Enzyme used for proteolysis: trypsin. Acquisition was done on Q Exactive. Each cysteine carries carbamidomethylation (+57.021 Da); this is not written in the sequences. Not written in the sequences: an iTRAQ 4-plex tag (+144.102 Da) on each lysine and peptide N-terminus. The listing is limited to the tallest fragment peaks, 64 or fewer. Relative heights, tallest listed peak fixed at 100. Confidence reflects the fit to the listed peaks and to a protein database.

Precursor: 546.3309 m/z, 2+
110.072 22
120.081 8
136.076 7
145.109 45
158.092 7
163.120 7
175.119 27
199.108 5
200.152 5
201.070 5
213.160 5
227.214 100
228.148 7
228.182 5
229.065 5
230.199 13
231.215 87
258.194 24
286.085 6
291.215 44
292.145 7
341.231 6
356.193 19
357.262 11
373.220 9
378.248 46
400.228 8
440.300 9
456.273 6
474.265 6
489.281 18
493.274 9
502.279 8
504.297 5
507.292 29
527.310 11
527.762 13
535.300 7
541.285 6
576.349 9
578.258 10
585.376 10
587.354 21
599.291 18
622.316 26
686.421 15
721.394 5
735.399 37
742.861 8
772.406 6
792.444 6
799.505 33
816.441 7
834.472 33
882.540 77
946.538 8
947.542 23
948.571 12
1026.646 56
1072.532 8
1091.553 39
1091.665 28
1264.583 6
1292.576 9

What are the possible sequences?
LVLDESK
Estimated confidence: 0.99

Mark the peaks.
145.109 is intact tag, 230.199 is a1, 258.194 is b1, 291.215 is y1, 357.262 is b2, 378.248 is y2, 489.281 is y3-H2O, 507.292 is y3, 585.376 is b4, 622.316 is y4, 735.399 is y5, 834.472 is y6
Likely interfering peptide: M[Oxidation]LVLTPTR/2 at m/z 545.83, with 175.119 is y1, 373.220 is y3, 474.265 is y4, 504.297 is b3, 587.354 is y5, 686.421 is y6, 799.505 is y7